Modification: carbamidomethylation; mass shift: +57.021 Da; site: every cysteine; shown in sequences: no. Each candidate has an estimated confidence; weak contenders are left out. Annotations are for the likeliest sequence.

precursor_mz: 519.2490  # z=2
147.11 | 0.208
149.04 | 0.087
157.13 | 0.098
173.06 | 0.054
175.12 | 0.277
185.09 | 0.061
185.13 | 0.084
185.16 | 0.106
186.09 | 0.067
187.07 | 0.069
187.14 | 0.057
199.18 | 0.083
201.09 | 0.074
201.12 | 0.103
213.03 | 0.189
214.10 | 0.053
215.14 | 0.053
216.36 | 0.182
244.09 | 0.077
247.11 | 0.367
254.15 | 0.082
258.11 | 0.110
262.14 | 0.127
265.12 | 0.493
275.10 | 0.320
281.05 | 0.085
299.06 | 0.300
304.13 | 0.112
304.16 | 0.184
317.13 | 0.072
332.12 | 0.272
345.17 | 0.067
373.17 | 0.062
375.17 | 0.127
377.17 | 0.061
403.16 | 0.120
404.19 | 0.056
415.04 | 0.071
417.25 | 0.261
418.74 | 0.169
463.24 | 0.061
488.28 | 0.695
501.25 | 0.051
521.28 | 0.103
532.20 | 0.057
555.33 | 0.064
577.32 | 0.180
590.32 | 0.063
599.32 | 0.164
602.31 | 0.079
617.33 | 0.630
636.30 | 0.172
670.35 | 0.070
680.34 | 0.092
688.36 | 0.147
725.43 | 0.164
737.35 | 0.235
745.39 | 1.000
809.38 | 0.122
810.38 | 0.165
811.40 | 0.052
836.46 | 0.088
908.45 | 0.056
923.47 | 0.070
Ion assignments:
- 175.12: y1
- 304.16: y2
- 417.25: y3
- 488.28: y4
- 617.33: y5
- 688.36: y6
- 745.39: y7
- 908.45: y8
- 599.32: y5-H2O
- 670.35: y6-H2O
- 275.10: b2-H2O
- 332.12: b3-H2O
- 403.16: b4-H2O
- 532.20: b5-H2O
- 265.12: a2
- 157.13: internal AL-CO
- 185.13: internal AL
- 201.09: internal AE
- 258.11: internal GAE
Possible identities:
- EYGAEALER, high
PTMs: none; Molecular formula: C44H68N12O17; Error: +0.9 ppm; Explained intensity: 51%; Cleavages seen: 8 of 8; Residues the ladder does not order: none

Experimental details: Sample from Bos taurus. Sample conditions: material: testes parenchyma. The proteins underwent trypsin digestion. Instrument and fragmentation method: Q Exactive, HCD.